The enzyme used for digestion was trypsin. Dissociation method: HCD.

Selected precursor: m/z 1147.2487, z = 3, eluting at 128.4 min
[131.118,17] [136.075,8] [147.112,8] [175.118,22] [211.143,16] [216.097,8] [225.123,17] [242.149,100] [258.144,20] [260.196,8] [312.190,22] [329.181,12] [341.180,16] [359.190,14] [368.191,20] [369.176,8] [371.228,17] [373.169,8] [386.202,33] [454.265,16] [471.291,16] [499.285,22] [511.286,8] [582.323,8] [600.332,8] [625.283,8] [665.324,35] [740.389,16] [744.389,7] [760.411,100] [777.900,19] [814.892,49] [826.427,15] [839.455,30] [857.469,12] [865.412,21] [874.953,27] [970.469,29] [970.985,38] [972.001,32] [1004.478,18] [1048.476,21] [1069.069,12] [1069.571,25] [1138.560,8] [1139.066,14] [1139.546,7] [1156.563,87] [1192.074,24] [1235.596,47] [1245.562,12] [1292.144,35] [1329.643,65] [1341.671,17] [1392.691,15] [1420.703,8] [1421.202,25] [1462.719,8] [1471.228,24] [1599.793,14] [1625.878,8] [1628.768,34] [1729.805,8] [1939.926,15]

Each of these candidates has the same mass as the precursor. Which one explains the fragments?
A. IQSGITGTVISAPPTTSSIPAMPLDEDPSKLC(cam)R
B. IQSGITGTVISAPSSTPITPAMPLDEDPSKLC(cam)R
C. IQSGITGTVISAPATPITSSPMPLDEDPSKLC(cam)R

The answer is B, IQSGITGTVISAPSSTPITPAMPLDEDPSKLC(cam)R.

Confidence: firm
Fragment matches: 175.118 (y(1)), 211.143 (int. PI), 216.097 (int. QS), 225.123 (b(2)-NH3), 242.149 (b(2)), 258.144 (int. SGI), 312.190 (int. TPI), 329.181 (b(3)), 359.190 (int. SGIT), 368.191 (b(4)-H2O), 369.176 (b(4)-NH3), 371.228 (int. GTVI), 373.169 (int. PSST), 386.202 (b(4)), 471.291 (a(5)), 499.285 (b(5)), 582.323 (b(6)-H2O), 600.332 (b(6)), 665.324 (y(11)++), 740.389 (b(8)-H2O), 760.411 (y(6)), 814.892 (y(14)++), 839.455 (b(9)-H2O), 857.469 (b(9)), 865.412 (y(15)++), 1004.478 (y(8)), 1156.563 (y(21)++), 1192.074 (y(22)++), 1235.596 (y(23)++), 1292.144 (y(24)++), 1329.643 (y(11)), 1341.671 (y(25)++), 1420.703 (y(27)++), 1421.202 (y(27)++ isotope), 1462.719 (y(28)-NH3++), 1471.228 (y(28)++), 1599.793 (y(31)++), 1628.768 (y(14)), 1729.805 (y(15))